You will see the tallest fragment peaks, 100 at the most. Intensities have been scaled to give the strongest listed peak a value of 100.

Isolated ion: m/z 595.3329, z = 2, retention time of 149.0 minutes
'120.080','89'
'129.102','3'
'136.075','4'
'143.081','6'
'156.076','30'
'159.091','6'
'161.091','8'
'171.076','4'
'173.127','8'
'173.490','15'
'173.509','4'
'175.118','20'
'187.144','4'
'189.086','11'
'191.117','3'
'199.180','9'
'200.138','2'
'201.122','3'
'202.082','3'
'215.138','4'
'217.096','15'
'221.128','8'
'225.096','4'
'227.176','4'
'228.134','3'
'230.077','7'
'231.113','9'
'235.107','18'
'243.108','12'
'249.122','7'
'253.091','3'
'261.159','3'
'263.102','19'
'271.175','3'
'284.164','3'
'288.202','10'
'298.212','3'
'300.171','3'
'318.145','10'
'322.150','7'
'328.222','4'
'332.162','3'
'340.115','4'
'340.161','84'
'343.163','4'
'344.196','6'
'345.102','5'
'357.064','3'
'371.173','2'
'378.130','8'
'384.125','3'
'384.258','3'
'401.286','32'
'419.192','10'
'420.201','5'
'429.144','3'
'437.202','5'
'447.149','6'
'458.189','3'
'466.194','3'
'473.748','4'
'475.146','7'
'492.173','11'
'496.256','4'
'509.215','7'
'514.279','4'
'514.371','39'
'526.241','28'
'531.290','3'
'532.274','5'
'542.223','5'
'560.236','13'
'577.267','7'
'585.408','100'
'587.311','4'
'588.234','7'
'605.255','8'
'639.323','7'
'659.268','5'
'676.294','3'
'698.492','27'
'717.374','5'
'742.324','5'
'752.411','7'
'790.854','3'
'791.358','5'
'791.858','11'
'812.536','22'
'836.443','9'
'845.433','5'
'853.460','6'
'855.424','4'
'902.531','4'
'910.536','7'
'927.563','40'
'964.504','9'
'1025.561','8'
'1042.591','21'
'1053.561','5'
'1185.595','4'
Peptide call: FDDNLAILLR 99%
Calculated monoisotopic mass: 1188.6503 Da; Precursor error: +0.8 ppm
Ion assignments: 585.408 is y(5) | 120.080 is Imm-F | 927.563 is y(8) | 514.371 is y(4) | 401.286 is y(3) | 698.492 is y(6) | 812.536 is y(7) | 1042.591 is y(9) | 175.118 is y(1) | 263.102 is b(2) | 235.107 is a(2) | 492.173 is b(4) | 288.202 is y(2) | 199.180 is internal IL-CO | 378.130 is b(3) | 1025.561 is y(9)-NH3 | 605.255 is b(5) | 910.536 is y(8)-NH3 | 230.077 is internal DN | 475.146 is b(4)-NH3 | 588.234 is b(5)-NH3 | 659.268 is b(6)-NH3 | 345.102 is internal DDN | 343.163 is internal DNL | 227.176 is internal IL | 676.294 is b(6) | 271.175 is y(2)-NH3 | 202.082 is internal DN-CO | 458.189 is internal DDNL | 384.258 is y(3)-NH3 | 298.212 is internal LAI | 228.134 is internal NL | 200.138 is internal NL-CO
Apparently also in the isolation window: STFTLLWPSH/2 at m/z 594.81, with 156.076 is y(1) | 189.086 is b(2) | 243.108 is y(2) | 340.161 is y(3) | 437.202 is b(4) | 526.241 is y(4) | 639.323 is y(5) | 752.411 is y(6) | 853.460 is y(7)

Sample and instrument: The analysed material came from Mus musculus. Cells lysed in 4% sodium deoxycholate, reduced with DTT, alkylated with iodoacetamide, trypsin digested overnight, SDC removed by TFA precipitation, desalted on Oasis HLB µElution plate; LC-MS/MS on Orbitrap Fusion Lumos. enzyme=trypsin. MS/MS on Orbitrap Fusion Lumos, fragmentation by HCD.